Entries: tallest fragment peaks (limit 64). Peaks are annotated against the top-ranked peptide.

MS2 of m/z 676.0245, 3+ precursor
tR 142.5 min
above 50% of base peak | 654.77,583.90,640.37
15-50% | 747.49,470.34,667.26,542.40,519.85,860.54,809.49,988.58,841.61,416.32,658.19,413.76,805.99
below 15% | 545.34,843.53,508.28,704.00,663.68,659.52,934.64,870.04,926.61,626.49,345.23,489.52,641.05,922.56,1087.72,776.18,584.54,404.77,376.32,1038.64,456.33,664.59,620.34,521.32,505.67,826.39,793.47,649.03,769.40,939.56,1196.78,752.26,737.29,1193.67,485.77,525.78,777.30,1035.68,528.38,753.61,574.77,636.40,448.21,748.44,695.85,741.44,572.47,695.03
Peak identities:
| m/z | ion |
|---|---|
| 583.90 | b8++ |
| 640.37 | b9++ |
| 747.49 | y7 |
| 470.34 | b6++ |
| 519.85 | b7++ |
| 860.54 | y8 |
| 809.49 | b5-NH3 |
| 988.58 | y9 |
| 841.61 | b13++ |
| 416.32 | y4 |
| 413.76 | b5++ |
| 805.99 | b12++ |
| 545.34 | y5 |
| 843.53 | y8-NH3 |
| 870.04 | b14++ |
| 926.61 | b15++ |
| 345.23 | y3 |
| 922.56 | b6-NH3 |
| 1087.72 | y10 |
| 1038.64 | b7 |
| 826.39 | b5 |
| 939.56 | b6 |
| 528.38 | y5-NH3 |
| 748.44 | y7 M+1 |
| 741.44 | b11++ |
First choice: (tmt)-EHDSQIVQIAMEAGLR (99%)
Modifications: a TMT 6/10/11-plex tag on the N-terminus; Precursor mass error: +0.0 ppm; Matched intensity: 53%; Bonds covered: 10 of 15; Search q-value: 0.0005; Species: Homo sapiens; Observed mass: 2025.052 Da

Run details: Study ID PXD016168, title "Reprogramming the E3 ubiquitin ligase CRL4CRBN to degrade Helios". The sample analysed here came from Homo sapiens. The sample: run type: fraction series; strain: Jurkat; material: cells; health: T-cell acute lymphoblastic leukemia cell line; time: 4 hours; tmt channels: vehicle (DMSO) x3, ALV1 1 µM, ALV2 1 µM; fraction: 14. The proteins were cleaved with trypsin. Instrument: Orbitrap Fusion Lumos, CID. Fragments were measured at unit resolution, so match them within 0.5 m/z.